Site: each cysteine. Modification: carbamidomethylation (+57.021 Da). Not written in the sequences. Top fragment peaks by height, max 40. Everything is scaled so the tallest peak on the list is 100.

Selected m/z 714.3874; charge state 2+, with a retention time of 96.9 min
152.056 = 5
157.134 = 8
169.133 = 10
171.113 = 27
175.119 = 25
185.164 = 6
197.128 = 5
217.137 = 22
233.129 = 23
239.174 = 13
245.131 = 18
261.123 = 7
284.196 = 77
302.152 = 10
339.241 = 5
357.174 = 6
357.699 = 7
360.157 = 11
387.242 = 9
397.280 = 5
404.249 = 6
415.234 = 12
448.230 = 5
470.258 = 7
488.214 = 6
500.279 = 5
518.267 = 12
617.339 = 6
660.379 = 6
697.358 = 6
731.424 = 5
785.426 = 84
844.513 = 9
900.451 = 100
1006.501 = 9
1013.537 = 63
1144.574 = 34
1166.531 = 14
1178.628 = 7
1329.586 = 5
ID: GLLMLDAPVSGGAAR (prob. 0.99)
Molecular formula: C61H106N18O19S; Calculated mass: 1426.7602 Da; Error: +0.0 ppm; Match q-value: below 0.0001; Source protein: L-threonate dehydrogenase (ygbJ, Q1LMB2); Protein's organism: Cupriavidus metallidurans; Residues the ladder does not order: G1-L2, S10-A14
Annotation:
152.056 = 5 ?
157.134 = 8 ?
169.133 = 10 internal PV-28
171.113 = 27 b2
175.119 = 25 y1
185.164 = 6 ?
197.128 = 5 internal PV
217.137 = 22 internal LM-28
233.129 = 23 ?
239.174 = 13 ?
245.131 = 18 internal LM
261.123 = 7 ?
284.196 = 77 b3
302.152 = 10 ?
339.241 = 5 ?
357.174 = 6 ?
357.699 = 7 y8^2+
360.157 = 11 internal MLD
387.242 = 9 a4
397.280 = 5 ?
404.249 = 6 ?
415.234 = 12 b4
448.230 = 5 ?
470.258 = 7 ?
488.214 = 6 ?
500.279 = 5 ?
518.267 = 12 y6
617.339 = 6 y7
660.379 = 6 ?
697.358 = 6 y8-17
731.424 = 5 ?
785.426 = 84 y9
844.513 = 9 ?
900.451 = 100 y10
1006.501 = 9 ?
1013.537 = 63 y11
1144.574 = 34 y12
1166.531 = 14 ?
1178.628 = 7 ?
1329.586 = 5 ?

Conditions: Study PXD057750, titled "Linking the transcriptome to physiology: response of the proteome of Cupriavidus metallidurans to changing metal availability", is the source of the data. The sample material stems from Cupriavidus metallidurans CH34. Conditions of this sample: medium: Tris-buffered mineral salt medium with sodium gluconate. The sample was digested using trypsin. Spectra were recorded on Orbitrap Exploris 480 using HCD fragmentation.